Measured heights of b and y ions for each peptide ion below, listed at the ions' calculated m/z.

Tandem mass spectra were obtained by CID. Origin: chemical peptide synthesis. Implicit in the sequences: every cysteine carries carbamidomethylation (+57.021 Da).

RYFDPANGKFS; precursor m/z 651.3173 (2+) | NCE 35
582.267 (1000)[b4+] 720.367 (610)[y7+] 598.796 (310)[b10++] 1049.516 (100)[b9+] 864.400 (90)[b7+]
750.357 (70)[b6+] 921.421 (70)[b8+] 623.315 (60)[y6+] 438.235 (30)[y4+] 467.240 (30)[b3+]
253.118 (20)[y2+] 340.164 (20)[b5++] 381.213 (20)[y3+] 525.262 (20)[b9++] 552.278 (20)[y5+]
461.214 (10)[b8++]

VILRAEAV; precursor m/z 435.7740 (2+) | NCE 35
658.388 (1000)[y6+] 377.235 (410)[b7++] 753.462 (390)[b7+] 682.425 (310)[b6+] 213.160 (290)[b2+]
189.123 (140)[y2+] 545.304 (80)[y5+] 482.345 (50)[b4+] 771.472 (50)[y7+] 553.382 (40)[b5+]
326.244 (30)[b3+] 386.240 (30)[y7++] 389.203 (30)[y4+] 318.166 (20)[y3+] 341.716 (10)[b6++]

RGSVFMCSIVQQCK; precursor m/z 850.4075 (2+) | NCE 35
1137.554 (1000)[b10+] 1038.486 (629)[b9+] 1265.613 (593)[b11+] 662.329 (481)[y5+] 775.413 (444)[y6+]
1393.672 (407)[b12+] 777.355 (370)[b13++] 678.339 (296)[b6+] 547.299 (259)[b5+] 838.370 (259)[b7+]
1022.476 (259)[y8+] 563.261 (222)[y4+] 307.143 (185)[y2+] 925.402 (185)[b8+] 569.281 (148)[b10++]
650.796 (148)[y10++] 700.330 (148)[y11++] 1553.702 (148)[b13+] 400.230 (111)[b4+] 519.747 (111)[b9++]
772.357 (111)[y13++] 1153.516 (111)[y9+] 435.202 (74)[y3+] 511.742 (74)[y8++] 862.445 (74)[y7+]
577.262 (37)[y9++] 697.339 (37)[b12++] 1543.707 (37)[y13+]

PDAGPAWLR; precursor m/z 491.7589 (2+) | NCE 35
770.431 (1000)[y7+] 474.282 (810)[y3+] 642.372 (770)[y5+] 699.394 (610)[y6+] 213.087 (430)[b2+]
885.458 (350)[y8+] 284.124 (210)[b3+] 341.146 (170)[b4+] 288.203 (150)[y2+] 695.315 (110)[b7+]
175.119 (90)[y1+] 385.719 (90)[y7++] 545.319 (80)[y4+] 808.399 (80)[b8+] 438.198 (70)[b5+]
321.690 (50)[y5++] 509.235 (50)[b6+] 443.233 (40)[y8++] 350.200 (30)[y6++] 273.163 (10)[y4++]

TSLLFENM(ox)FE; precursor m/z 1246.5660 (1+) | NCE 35
832.318 (1000)[y6+] 1099.513 (1000)[b9+] 952.444 (860)[b8+] 945.402 (520)[y7+] 1058.486 (490)[y8+]
685.250 (410)[y5+] 556.207 (300)[y4+] 805.409 (210)[b7+] 691.366 (150)[b6+] 562.324 (60)[b5+]
442.164 (40)[y3+] 1145.518 (30)[y9+]

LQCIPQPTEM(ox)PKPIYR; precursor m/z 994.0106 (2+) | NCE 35
1472.757 (1000)[y12+] 736.882 (448)[y12++] 1247.645 (414)[y10+] 873.439 (241)[y14++] 402.181 (207)[b3+]
548.319 (207)[y4+] 773.467 (172)[y6+] 920.502 (172)[y7+] 515.265 (138)[b4+] 624.326 (103)[y10++]
793.424 (103)[y13++] 1439.702 (103)[b12+] 740.376 (69)[b6+] 1067.519 (69)[b9+] 1214.554 (69)[b10+]
1049.545 (34)[y8+] 1150.593 (34)[y9+] 1375.704 (34)[y11+]